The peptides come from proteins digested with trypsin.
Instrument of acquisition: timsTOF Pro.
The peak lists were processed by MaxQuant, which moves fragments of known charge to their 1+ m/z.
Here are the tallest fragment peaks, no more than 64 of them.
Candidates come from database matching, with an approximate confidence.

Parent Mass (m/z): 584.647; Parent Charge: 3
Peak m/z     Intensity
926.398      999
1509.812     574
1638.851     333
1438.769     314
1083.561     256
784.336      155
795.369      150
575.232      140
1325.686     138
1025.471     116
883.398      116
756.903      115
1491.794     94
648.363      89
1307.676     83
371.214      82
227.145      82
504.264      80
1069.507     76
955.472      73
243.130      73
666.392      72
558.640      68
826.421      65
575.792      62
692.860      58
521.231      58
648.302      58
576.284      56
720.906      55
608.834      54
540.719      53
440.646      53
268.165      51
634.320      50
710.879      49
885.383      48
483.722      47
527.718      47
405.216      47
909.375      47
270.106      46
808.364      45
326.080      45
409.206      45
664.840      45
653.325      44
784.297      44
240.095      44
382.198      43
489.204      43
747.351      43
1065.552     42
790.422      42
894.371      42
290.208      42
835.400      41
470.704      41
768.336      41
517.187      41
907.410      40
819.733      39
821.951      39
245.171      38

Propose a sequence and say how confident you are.
* LEALELKEC[Carbamidomethyl]LAHTPK (99%)

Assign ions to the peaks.
243.130 [b2+], 666.392 [y6+], 710.879 [y12-H2O++], 826.421 [y7+], 955.472 [y8+], 1065.552 [y9-H2O+], 1083.561 [y9+], 1307.676 [y11-H2O+], 1325.686 [y11+], 1438.769 [y12+], 1491.794 [y13-H2O+], 1509.812 [y13+], 1638.851 [y14+]

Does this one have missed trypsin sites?
The chain stayed uncut after K7, which makes 1.

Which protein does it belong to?
Glutathione S-transferase omega-1 (Gsto1, O09131), residues 183 to 197.

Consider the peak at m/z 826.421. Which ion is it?
That's y7+ at m/z 826.421, in other words the last 7 residues (CLAHTPK), charge 1+.

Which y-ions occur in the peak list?
y6, y7, y8, y9, y11, y12, y13 and y14.